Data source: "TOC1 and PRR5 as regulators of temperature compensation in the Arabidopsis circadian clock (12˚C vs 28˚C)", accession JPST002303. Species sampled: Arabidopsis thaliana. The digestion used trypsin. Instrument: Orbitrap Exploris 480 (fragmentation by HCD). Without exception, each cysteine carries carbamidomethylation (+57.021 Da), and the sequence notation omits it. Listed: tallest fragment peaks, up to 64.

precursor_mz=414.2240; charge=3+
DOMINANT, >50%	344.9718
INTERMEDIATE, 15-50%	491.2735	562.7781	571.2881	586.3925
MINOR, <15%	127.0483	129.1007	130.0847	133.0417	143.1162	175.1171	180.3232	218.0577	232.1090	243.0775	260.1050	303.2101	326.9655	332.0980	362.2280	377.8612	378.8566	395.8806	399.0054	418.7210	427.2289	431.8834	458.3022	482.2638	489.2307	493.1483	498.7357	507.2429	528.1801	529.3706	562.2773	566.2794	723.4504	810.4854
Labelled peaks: 303.21 y2 +RK; 529.37 y4 +LI; 586.39 y5 +G; 723.45 y6 +H; 362.23 y6++; 810.49 y7 +S; 491.27 y9++ +GN; 571.29 y10++ +C; 260.11 b2 +VC; 129.10 y1-H2O; 130.08 y1-NH3; 482.26 y9-H2O++; 562.28 y10-H2O++; 562.78 y10-NH3++; 232.11 a2; 332.10 int. CGN; 133.04 C(cam) immonium
What it could be:
1. VCGNSHGLIRK: 99%
Chemical formula: C51H89N19O15S; Mass error: -0.4 ppm; Residues whose order the peaks leave open: G3-N4, R10-K11